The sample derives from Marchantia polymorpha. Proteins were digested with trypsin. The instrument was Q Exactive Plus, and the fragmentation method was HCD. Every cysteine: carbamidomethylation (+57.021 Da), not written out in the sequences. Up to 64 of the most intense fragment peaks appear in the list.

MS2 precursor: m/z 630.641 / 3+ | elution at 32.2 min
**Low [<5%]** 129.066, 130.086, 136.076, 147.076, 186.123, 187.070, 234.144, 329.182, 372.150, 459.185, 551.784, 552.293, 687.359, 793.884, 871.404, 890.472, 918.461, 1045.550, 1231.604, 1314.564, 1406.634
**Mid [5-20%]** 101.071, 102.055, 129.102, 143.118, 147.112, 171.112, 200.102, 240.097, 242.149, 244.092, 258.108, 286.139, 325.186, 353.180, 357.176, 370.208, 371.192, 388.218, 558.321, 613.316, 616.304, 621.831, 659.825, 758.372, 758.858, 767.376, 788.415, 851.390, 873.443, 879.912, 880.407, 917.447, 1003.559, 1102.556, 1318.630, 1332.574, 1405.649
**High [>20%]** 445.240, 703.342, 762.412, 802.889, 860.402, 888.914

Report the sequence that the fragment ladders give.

Since the precursor at m/z 630.641 has charge 3+, its neutral mass is 1888.901 Da.

y ladder as read from the C-terminus, with water plus a proton (19.018) as the base:
y1 147.112: +128.094 = K
y2 234.144: +87.032 = S
y4 388.218: +154.074 = maybe G + P; order not shown
y5 445.240: +57.022 = G
y6 558.321: +113.081 = L/I
y7 687.359: +129.038 = E
y8 788.415: +101.056 = T
y9 917.447: +129.032 = E
y10 1045.550: +128.103 = K
y11 1102.556: +57.006 = G
y12 1231.604: +129.048 = E
y13 1318.630: +87.026 = S
Remaining mass between the last y ion and MH+: 571.28 = unidentified residues

b series, reading in from the N-terminus, initial value a proton (1.007):
b2 171.112: +170.105 = maybe A + V, or G + L/I; order not shown
b3 286.139: +115.027 = D
b4 357.176: +71.037 = A
b? 1332.574: +975.398 = unidentified residues

From b 357.176, y 1318.630 and the neutral mass: 215.11 = maybe K + S, or N + T, or Q + S; order not shown

The steps fix [gap 170.105]DA[gap 215.11]SEGKETELG[gap 154.074]SK, where a mass stands for residues that they leave open. L stands for leucine or isoleucine, which have the same mass.

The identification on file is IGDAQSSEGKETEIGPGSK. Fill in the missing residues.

The gap of 170.105 is IG, calculated 170.106.
The gap of 215.11 is QS, calculated 215.091.
The gap of 154.074 is PG, calculated 154.074.
Peptide mass: 1888.901 Da (calculated).

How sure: very high
Fragment assignments: immonium Q = 101.071 | immonium E = 102.055 | y1-H2O = 129.102 | y1-NH3 = 130.086 | a2 = 143.118 | y1 = 147.112 | b2 = 171.112 | int. GK = 186.123 | int. DA = 187.070 | int. AQ = 200.102 | y2 = 234.144 | int. GDA = 244.092 | b3 = 286.139 | int. IGPG = 325.186 | a4 = 329.182 | b4 = 357.176 | y4-H2O = 370.208 | y4-NH3 = 371.192 | int. GDAQ = 372.150 | y4 = 388.218 | y5 = 445.240 | y11++ = 551.784 | y6 = 558.321 | y12++ = 616.304 | y13++ = 659.825 | y7 = 687.359 | y14++ = 703.342 | y15-H2O++ = 758.372 | y15-NH3++ = 758.858 | y15++ = 767.376 | y8 = 788.415 | y16-H2O++ = 793.884 | y16++ = 802.889 | y17-H2O++ = 851.390 | y17++ = 860.402 | y18-H2O++ = 879.912 | y18-NH3++ = 880.407 | y18++ = 888.914 | y9 = 917.447 | y10 = 1045.550 | y11 = 1102.556 | y12 = 1231.604 | b13-H2O = 1314.564 | y13 = 1318.630 | b13 = 1332.574